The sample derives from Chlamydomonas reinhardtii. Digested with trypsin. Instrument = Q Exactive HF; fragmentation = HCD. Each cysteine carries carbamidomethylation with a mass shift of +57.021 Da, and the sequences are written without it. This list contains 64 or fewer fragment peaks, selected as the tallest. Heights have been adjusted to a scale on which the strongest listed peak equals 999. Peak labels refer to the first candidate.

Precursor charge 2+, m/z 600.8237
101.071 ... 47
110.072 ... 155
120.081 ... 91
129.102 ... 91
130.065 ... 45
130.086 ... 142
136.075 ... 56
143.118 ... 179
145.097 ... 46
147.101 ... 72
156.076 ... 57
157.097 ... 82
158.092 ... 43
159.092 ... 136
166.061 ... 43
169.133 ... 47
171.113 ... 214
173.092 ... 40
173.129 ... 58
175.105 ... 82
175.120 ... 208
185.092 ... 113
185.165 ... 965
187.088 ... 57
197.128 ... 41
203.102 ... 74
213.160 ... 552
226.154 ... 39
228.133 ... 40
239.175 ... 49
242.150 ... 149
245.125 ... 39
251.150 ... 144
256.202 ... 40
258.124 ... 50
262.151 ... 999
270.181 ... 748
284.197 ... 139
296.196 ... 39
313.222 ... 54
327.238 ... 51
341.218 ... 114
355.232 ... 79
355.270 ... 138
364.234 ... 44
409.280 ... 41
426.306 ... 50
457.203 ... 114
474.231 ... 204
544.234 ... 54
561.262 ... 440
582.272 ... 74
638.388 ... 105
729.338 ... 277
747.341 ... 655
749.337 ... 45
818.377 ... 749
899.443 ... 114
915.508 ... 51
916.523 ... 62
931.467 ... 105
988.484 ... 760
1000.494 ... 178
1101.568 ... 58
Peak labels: 262.151 = y2; 185.165 = a2; 988.484 = y9; 818.377 = y7; 270.181 = b3; 747.341 = y6; 213.160 = b2; 561.262 = y5; 729.338 = y6-H2O; 171.113 = internal LG; 175.120 = y1; 474.231 = y4; 143.118 = internal LG-CO; 242.150 = internal GLA; 284.197 = internal LGL; 159.092 = imm(W); 457.203 = y4-NH3; 185.092 = internal SP; 931.467 = y8; 157.097 = internal SP-CO; 355.232 = internal LGLA; 1101.568 = y10; 544.234 = y5-NH3; 258.124 = internal AW; 158.092 = y1-NH3; 245.125 = y2-NH3
Best match: VLGLAWSPDSR
Chance of being right: 99%
Not ruled out: nothing close
PTMs: none | Formula: C54H85N15O16 | Explained intensity: 75% | Backbone bonds with an ion: 9 of 10 | Measured neutral mass: 1199.633 Da